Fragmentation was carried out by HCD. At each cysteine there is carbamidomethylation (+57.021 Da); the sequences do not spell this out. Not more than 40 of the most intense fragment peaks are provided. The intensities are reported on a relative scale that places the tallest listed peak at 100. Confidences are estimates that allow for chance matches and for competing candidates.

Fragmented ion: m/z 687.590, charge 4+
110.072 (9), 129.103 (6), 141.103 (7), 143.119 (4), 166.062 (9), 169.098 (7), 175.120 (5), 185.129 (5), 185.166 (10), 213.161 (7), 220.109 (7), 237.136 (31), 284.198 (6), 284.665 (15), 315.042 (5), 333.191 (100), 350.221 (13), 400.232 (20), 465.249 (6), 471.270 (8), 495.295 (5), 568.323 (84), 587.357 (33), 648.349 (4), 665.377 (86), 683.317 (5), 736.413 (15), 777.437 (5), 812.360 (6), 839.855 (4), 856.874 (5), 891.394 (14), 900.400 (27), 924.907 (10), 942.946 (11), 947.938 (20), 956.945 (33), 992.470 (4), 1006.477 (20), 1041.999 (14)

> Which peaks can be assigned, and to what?
H immonium 110.072 | int. AP-28 141.103 | int. AP 169.098 | y1 175.120 | int. LV-28 185.166 | int. LV 213.161 | b2 237.136 | int. LVA 284.198 | y6^2 284.665 | y7^2 333.191 | b3 350.221 | y4 400.232 | b4 465.249 | y5 471.270 | y6 568.323 | y7-17 648.349 | y7 665.377 | b6 683.317 | y8 736.413 | b7 812.360 | b16-18^2 891.394 | b16^2 900.400 | b17-18^2 947.938 | b17^2 956.945 | b18^2 1006.477 | b19^2 1041.999

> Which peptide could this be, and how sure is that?
  VHLDSMESNTESRPESLVAPPAPAGR: 99%

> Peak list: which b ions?
b2, b3, b4, b6, b7, b16, b17, b18 and b19.

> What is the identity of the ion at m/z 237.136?
At m/z 237.136 the ion is b2, which denotes the first 2 residues (VH), charge 1+.

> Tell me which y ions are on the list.
y1, y4, y5, y6, y7 and y8.